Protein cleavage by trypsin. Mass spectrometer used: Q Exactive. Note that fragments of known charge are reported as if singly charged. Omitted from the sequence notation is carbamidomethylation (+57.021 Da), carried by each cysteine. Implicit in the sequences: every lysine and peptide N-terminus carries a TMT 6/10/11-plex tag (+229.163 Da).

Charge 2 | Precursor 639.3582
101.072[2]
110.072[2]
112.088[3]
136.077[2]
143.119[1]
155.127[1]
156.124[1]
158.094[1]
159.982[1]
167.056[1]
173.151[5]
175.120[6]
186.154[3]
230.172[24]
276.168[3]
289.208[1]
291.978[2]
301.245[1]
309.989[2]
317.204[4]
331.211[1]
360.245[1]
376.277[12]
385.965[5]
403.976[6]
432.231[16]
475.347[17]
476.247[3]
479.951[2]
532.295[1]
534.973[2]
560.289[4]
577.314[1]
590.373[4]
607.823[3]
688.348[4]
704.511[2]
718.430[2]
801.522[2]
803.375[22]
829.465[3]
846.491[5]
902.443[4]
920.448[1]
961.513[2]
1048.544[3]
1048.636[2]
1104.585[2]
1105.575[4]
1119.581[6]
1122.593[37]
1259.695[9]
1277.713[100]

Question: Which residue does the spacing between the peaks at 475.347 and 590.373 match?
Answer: Gap: 115.026 | Match: aspartate (D) | Residue mass: 115.027

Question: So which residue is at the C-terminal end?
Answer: K, that is, lysine.

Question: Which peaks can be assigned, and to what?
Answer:
376.277	y1
475.347	y2
590.373	y3
718.430	y4
846.491	y5
961.513	y6
317.204	b1
432.231	b2
560.289	b3
688.348	b4
803.375	b5
902.443	b6
829.465	y5-NH3
289.208	a1
532.295	a3
1277.713	parent
101.072	Imm-Q
230.172	cleaved tag

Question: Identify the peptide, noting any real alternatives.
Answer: SDQQDVK (prob. 99%)